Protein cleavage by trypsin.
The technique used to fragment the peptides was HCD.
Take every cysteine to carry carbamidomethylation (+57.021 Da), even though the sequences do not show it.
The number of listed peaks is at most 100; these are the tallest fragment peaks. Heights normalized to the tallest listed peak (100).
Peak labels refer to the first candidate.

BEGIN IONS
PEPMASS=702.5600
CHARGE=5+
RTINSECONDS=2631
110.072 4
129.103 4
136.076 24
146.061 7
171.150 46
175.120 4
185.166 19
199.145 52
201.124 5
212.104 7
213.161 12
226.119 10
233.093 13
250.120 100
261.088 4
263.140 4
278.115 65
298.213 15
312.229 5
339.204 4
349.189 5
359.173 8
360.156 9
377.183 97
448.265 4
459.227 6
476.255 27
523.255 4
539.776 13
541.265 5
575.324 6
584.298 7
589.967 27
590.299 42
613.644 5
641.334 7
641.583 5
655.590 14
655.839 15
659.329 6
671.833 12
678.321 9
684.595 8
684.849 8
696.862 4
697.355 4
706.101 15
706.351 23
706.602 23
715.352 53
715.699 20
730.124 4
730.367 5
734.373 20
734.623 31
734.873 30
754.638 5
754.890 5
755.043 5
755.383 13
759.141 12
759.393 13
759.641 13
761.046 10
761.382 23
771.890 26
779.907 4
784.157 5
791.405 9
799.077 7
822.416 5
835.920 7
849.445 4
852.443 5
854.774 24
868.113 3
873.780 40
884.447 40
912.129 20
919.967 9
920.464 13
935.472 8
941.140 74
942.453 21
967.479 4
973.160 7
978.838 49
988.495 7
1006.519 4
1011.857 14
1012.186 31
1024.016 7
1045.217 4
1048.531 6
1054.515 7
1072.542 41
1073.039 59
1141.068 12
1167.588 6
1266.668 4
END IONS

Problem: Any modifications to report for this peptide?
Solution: No, none to report.

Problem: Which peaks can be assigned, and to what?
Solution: 250.120 a2, 377.183 b3, 941.140 y28 3+, 278.115 b2, 1073.039 y21 2+ isotope, 715.352 y14 2+, 199.145 int(VV), 978.838 y29 3+, 171.150 int(VV-CO), 590.299 y12 2+, 1072.542 y21 2+, 884.447 y17 2+, 873.780 y26 3+, 1012.186 y30 3+ isotope, 476.255 b4, 589.967 y17 3+, 771.890 y15 2+, 136.076 immonium Y, 854.774 y25 3+, 706.351 y14-H2O 2+, 761.382 y22 3+ isotope, 912.129 y27 3+, 185.166 int(VL-CO), 298.213 int(VVV), 1011.857 y30 3+, 920.464 b27 3+, 539.776 y11 2+, 213.161 int(VL), 671.833 y13 2+, 1141.068 y22 2+, 226.119 int(PQ), 761.046 y22 3+, 360.156 b3-NH3, 359.173 b3-H2O, 1024.016 y20 2+, 988.495 y19 2+, 575.324 b5, 659.329 y19 3+, 459.227 b4-NH3, 312.229 int(VVL), 349.189 a3, 822.416 y24 3+, 201.124 int(LS), 175.120 y1, 261.088 b2-NH3, 263.140 int(YV), 110.072 immonium H, 339.204 int(PQI)

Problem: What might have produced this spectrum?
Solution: NYVVVLSDGPALHPAHAPQISYTGPSSSGRFAGR (99%)